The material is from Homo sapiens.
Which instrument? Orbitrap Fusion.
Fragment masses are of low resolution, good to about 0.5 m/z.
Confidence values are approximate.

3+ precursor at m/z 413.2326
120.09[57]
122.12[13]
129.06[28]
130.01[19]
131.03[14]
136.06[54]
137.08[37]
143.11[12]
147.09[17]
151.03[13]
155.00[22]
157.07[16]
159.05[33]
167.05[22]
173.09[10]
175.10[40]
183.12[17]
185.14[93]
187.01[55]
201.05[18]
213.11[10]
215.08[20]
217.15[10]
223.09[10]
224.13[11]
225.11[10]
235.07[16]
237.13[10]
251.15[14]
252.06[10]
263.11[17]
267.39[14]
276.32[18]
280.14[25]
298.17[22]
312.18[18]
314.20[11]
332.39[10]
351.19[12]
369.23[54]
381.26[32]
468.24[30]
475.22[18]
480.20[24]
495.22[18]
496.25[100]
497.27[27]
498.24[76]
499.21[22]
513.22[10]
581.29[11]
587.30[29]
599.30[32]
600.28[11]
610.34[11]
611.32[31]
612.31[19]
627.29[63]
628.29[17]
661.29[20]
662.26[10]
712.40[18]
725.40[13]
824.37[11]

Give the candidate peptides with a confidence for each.
LR(+10)SEMIEAIR(+10) (firm, 99%)

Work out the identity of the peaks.
167.05 (y(1)-H2O), 185.14 (y(1)), 263.11 (b(2)-NH3), 280.14 (b(2)), 298.17 (y(2)), 314.20 (b(5)^2), 351.19 (y(3)-H2O), 369.23 (y(3)), 468.24 (a(4)), 480.20 (y(8)^2 or y(4)-H2O), 496.25 (b(4)), 497.27 (b(4)+i), 498.24 (y(4)), 499.21 (y(4)+i), 611.32 (y(5)), 627.29 (b(5)), 628.29 (b(5)+i)

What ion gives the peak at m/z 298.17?
The ion at m/z 298.17 is y(2), corresponding to the last 2 residues (IR), charge 1+.